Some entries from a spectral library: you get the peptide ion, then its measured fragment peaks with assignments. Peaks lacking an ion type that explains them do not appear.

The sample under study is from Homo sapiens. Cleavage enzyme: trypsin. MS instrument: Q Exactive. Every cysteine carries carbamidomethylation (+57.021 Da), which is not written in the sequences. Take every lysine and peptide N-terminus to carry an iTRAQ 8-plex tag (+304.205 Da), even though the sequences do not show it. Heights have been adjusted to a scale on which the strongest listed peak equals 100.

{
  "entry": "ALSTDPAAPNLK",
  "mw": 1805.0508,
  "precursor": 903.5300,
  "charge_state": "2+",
  "m_z": [141.103, 169.097, 212.103, 213.087, 240.134, 284.124, 305.209, 325.187, 348.252, 376.246, 451.315, 461.337, 489.331, 548.368, 558.355, 564.312, 564.398, 576.363, 659.399, 677.409, 678.435, 758.469, 775.497, 792.437, 846.531, 889.483, 917.573, 932.528, 942.508, 960.528, 997.596, 1003.564, 1014.624, 1031.563, 1242.649, 1317.706],
  "relInt": [7, 5, 19, 2, 5, 1, 19, 10, 8, 100, 37, 11, 33, 6, 11, 4, 10, 12, 6, 5, 3, 2, 43, 75, 8, 2, 1, 3, 2, 15, 3, 3, 28, 15, 3, 2],
  "ion": ["int(PA-CO)", "int(PA)", "int(PN)", "int(DP)", "int(PAA)", "int(DPA)", "whole tag", "int(PNL)", "a1", "b1", "y1", "a2", "b2", "a3", "b3-H2O", "int(PAAPNL)", "y2", "b3", "b4-H2O", "b4", "y3", "y4-NH3", "y4", "b5", "y5", "b6", "y6", "a7", "b7-H2O", "b7", "y7-NH3", "a8", "y7", "b8", "b10", "y10"]
}
Posterior probability: 0.99

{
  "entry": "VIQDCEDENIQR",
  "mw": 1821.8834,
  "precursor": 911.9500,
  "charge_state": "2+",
  "m_z": [102.055, 112.087, 158.092, 175.119, 286.152, 303.183, 376.288, 404.278, 416.265, 517.364, 530.306, 534.155, 642.321, 645.423, 659.346, 760.452, 774.387, 1063.435, 1178.483, 1306.541, 1419.615],
  "relInt": [3, 14, 7, 58, 3, 3, 18, 100, 3, 17, 4, 2, 3, 5, 29, 10, 5, 19, 4, 5, 17],
  "ion": ["imm. E", "imm. R-NH3", "y1-NH3", "y1", "y2-NH3", "y2", "a1", "b1", "y3", "b2", "y4", "int(CEDE)", "y5-NH3", "b3", "y5", "b4", "y6", "y8", "y9", "y10", "y11"]
}
Posterior probability: 0.99

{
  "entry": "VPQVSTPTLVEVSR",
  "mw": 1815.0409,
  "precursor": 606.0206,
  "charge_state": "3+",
  "m_z": [158.092, 171.113, 175.119, 181.097, 185.165, 198.124, 199.108, 213.159, 226.119, 229.118, 245.124, 262.150, 294.183, 312.192, 325.187, 342.202, 361.220, 376.283, 404.278, 411.260, 412.219, 490.262, 501.333, 540.304, 589.331, 601.392, 629.389, 702.414, 728.457, 797.476, 803.463, 882.499, 900.515, 1001.570, 1088.595, 1187.663],
  "relInt": [2, 6, 8, 7, 2, 6, 5, 1, 27, 2, 3, 3, 4, 4, 6, 2, 8, 9, 100, 2, 1, 9, 1, 2, 11, 2, 20, 12, 3, 2, 9, 3, 30, 3, 8, 2],
  "ion": ["y1-NH3", "int(TP-CO)", "y1", "int(TP-H2O)", "int(LV-CO)", "int(PQ-CO)", "int(TP)", "int(LV)", "int(PQ)", "int(VE)", "y2-NH3", "y2", "int(PTL-H2O)", "int(PTL)", "int(PQV)", "int(LVE)", "y3", "a1", "b1", "int(PTLV)", "int(PQVS)", "y4", "b2", "int(PTLVE)", "y5", "a3", "b3", "y6", "b4", "b5-H2O", "y7", "y8-H2O", "y8", "y9", "y10", "y11"]
}
Posterior probability: 0.99

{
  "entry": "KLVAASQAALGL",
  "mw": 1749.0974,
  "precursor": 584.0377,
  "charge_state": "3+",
  "m_z": [101.071, 132.102, 143.081, 157.134, 171.113, 185.129, 189.124, 198.087, 200.103, 216.098, 269.123, 287.135, 302.207, 305.209, 358.172, 369.257, 425.799, 475.333, 510.852, 546.370, 580.881, 589.887, 644.911, 653.915, 680.923, 689.434, 724.951, 737.505, 850.597, 949.661, 1020.691, 1091.739, 1160.756],
  "relInt": [13, 33, 3, 7, 15, 5, 36, 3, 3, 9, 3, 5, 6, 11, 3, 35, 46, 71, 69, 66, 39, 36, 53, 100, 4, 62, 9, 8, 5, 8, 5, 4, 5],
  "ion": ["imm. Q", "y1", "int(AA)", "int(AL-CO)", "y2-H2O", "int(AL)", "y2", "int(SQ-H2O)", "int(QA)", "int(SQ)", "int(ASQ-H2O)", "int(ASQ)", "y3", "whole tag", "int(AASQ)", "b1^2+", "b2^2+", "b3^2+", "b4^2+", "b5^2+", "b6-H2O^2+", "b6^2+", "b7-H2O^2+", "b7^2+", "b8-NH3^2+", "b8^2+", "b9^2+", "b1", "b2", "b3", "b4", "b5", "b6-H2O"]
}
Posterior probability: 0.99

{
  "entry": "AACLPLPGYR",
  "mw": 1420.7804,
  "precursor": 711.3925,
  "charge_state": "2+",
  "m_z": [112.087, 133.043, 136.076, 158.093, 175.119, 305.209, 318.145, 348.251, 376.246, 447.282, 475.230, 492.254, 579.317, 607.315, 702.394, 720.399, 815.481, 817.445, 930.530, 975.506, 1046.550],
  "relInt": [23, 14, 50, 35, 95, 56, 14, 14, 100, 23, 73, 44, 14, 35, 64, 22, 15, 10, 11, 26, 44],
  "ion": ["imm. R-NH3", "imm. C(cam)", "imm. Y", "y1-NH3", "y1", "whole tag", "int(PGY)", "a1", "b1", "b2", "y4-NH3", "y4", "a3", "b3", "y6", "b4", "y7", "b5", "b6", "y8", "y9"]
}
Posterior probability: 0.99